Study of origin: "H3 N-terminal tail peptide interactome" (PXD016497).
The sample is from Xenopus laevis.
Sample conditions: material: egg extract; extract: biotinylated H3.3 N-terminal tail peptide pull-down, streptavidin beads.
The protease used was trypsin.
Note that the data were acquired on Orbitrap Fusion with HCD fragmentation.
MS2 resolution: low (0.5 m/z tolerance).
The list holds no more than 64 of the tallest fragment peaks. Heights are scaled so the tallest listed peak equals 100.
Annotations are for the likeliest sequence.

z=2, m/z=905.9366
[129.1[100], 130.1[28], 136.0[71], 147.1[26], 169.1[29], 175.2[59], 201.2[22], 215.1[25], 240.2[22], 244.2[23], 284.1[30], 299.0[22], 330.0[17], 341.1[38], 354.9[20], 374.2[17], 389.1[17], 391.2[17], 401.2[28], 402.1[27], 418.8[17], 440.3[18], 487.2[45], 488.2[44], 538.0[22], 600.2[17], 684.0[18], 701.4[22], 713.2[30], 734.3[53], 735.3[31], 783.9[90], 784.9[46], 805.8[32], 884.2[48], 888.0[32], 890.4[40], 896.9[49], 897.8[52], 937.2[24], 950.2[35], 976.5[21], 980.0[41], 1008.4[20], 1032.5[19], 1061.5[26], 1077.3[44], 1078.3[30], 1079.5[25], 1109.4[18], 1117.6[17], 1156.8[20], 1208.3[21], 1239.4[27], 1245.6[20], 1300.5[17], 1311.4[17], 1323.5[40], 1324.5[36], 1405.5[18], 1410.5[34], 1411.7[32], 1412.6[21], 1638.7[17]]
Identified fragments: y1 +R at 175.2, y3 +LT at 389.1, y6 +MLT at 734.3, y8 +TD at 950.2, y11 +PFE at 1323.5, y12 +S at 1410.5, y13++ +R at 783.9, b3 +[+42.0106]-SDR at 401.2, b9 at 1077.3, b10 +M at 1208.3, b12-NH3 at 1405.5, precursor-H2O++ at 896.9, precursor-NH3++ at 897.8, y6 13C at 735.3, b9 13C at 1078.3, y11 13C at 1324.5
Proposed peptide: [+42.0106]-SDRSPFETDMLTLTR, 99%
Mods: acetylation on the N-terminus; Calculated monoisotopic mass: 1809.8567 Da; Mass error: +1.1 ppm; Share of listed intensity explained: 32%; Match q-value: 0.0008; Observed mass: 1809.859 Da